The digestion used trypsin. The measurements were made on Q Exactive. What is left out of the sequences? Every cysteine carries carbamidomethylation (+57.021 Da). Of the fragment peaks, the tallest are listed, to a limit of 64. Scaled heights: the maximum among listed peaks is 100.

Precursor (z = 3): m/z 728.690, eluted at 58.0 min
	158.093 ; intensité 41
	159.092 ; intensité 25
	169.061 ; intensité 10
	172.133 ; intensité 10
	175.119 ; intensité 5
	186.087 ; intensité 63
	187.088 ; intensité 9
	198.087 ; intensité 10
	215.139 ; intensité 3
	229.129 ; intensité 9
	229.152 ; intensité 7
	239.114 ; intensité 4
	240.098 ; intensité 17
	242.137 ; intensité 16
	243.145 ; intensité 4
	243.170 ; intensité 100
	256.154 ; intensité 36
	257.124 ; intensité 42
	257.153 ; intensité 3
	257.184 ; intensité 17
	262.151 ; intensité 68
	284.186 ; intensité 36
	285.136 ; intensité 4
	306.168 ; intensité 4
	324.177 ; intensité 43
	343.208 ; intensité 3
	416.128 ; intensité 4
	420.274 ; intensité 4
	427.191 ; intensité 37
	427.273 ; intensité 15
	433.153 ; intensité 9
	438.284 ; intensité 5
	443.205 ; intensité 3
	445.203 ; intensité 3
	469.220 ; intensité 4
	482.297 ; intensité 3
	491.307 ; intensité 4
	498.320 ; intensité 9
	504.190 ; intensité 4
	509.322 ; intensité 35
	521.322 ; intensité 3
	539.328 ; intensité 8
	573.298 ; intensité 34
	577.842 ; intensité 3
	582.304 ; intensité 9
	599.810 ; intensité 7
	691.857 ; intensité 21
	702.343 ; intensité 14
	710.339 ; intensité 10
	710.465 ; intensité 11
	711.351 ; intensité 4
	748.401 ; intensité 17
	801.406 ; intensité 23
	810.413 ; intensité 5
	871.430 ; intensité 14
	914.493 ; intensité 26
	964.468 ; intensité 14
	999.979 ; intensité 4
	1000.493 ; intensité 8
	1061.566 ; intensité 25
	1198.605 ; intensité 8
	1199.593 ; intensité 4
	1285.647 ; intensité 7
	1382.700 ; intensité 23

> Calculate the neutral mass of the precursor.
Take the m/z, subtract 1.00728, multiply what remains by 3, and you get 2183.048 Da.

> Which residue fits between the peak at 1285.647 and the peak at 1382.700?
Spacing 97.053 -> proline (P), residue mass 97.053.

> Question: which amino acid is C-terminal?
The residue is arginine (R).

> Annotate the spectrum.
175.119 y_1
262.151 y_2
573.298 y_5
702.343 y_6
801.406 y_7
914.493 y_8
1061.566 y_9
1198.605 y_10
599.810 y_10++
1285.647 y_11
1382.700 y_12
691.857 y_12++
748.401 y_13++
871.430 y_15++
964.468 y_16++
999.979 y_17++
186.087 b_2
257.124 b_3
443.205 b_4
169.061 b_2-NH3
239.114 b_3-H2O
240.098 b_3-NH3
158.093 a_2
229.129 a_3
285.136 int(HF)
433.153 int(WMD)
469.220 int(PSHF)
504.190 int(AWMD)
582.304 int(PSHFI)
159.092 immonium W

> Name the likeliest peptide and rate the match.
NAAWMDLPSHFIVEPVDSR, 0.99